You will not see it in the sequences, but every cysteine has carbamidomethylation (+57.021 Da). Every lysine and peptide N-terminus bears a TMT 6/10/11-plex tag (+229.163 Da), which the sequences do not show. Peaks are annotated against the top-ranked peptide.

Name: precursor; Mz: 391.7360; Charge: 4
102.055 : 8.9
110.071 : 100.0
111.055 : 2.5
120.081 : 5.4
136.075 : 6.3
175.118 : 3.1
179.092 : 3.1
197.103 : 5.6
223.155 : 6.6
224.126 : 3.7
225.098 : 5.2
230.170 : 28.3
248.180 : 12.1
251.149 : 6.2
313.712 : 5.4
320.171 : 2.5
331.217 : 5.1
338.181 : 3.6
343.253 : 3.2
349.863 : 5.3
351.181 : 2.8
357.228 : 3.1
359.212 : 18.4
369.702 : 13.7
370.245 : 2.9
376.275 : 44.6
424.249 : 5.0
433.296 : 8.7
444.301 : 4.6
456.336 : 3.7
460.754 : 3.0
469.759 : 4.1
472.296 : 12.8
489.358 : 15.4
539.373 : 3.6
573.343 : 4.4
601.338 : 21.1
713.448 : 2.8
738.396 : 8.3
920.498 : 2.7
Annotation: Imm-E 102.055; Imm-H 110.071; internal SH-CO 197.103; internal HL-CO 223.155; internal SH 225.098; cleaved tag 230.170; internal HL 251.149; y3(2+) 313.712; internal HLS-H2O 320.171; a1 331.217; internal HLS 338.181; y4(2+) 357.228; b1 359.212; b4(2+) 369.702; y1 376.275; a2 444.301; b6-H2O(2+) 460.754; b6(2+) 469.759; b2 472.296; y2 489.358; a3 573.343; b3 601.338; y4 713.448; b4 738.396; b6-H2O 920.498
Leading candidate: ELEHLSHIK
Probability correct: 85%
Other contenders: LEHEISHLK (prob. 10%)
Modified residues: only the fixed ones
Elemental formula: C65[13C]8H120N16[15N]2O19
Precursor mass error: -2.4 ppm
Explained intensity: 82%
Cleavages seen: 8 of 8
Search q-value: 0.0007
From protein: THO complex subunit 7 homolog (Thoc7, Q7TMY4)
Species: Mus musculus
Precursor neutral mass: 1562.915 Da

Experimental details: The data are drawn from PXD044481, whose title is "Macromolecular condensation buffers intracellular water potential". Source species: Mus musculus. Sample details: material: primary lung fibroblasts; tmt channels: control, hypoosmotic, hyperosmotic, low temperature, high temperature (duplicates) mixed in one run. Digestion of the proteins employed trypsin. The spectra come from Q Exactive, and fragmentation was by HCD.